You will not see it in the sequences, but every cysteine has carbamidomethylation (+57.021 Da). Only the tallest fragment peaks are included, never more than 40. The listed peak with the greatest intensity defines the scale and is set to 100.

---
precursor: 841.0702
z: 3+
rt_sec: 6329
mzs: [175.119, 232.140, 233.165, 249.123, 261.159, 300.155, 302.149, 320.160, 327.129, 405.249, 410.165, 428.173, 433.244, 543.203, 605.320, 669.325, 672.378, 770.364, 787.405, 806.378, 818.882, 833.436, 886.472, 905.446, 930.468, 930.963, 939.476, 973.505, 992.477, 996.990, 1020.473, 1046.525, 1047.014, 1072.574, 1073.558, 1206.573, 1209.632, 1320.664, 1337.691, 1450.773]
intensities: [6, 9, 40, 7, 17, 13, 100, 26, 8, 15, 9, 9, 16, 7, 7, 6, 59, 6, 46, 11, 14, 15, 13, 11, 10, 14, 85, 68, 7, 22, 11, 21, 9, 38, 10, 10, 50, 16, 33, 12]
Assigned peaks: y(1) at 175.119 | y(13)^2+ at 770.364 | y(14)^2+ at 818.882 | b(3) at 300.155
Peptide matches:
1. ALDILQACPPDVMNHNMETVPR [0.60]
Measured neutral mass: 2520.189 Da

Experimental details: The analysed material came from Cupriavidus metallidurans CH34. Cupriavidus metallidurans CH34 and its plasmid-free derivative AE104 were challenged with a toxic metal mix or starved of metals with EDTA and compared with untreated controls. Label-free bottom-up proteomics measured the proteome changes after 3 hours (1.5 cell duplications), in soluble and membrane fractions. Conditions of this sample: medium: Tris-buffered mineral salt medium with sodium gluconate. The proteins had been digested by trypsin. The mass spectrometer used was Orbitrap Exploris 480, with HCD as the fragmentation method.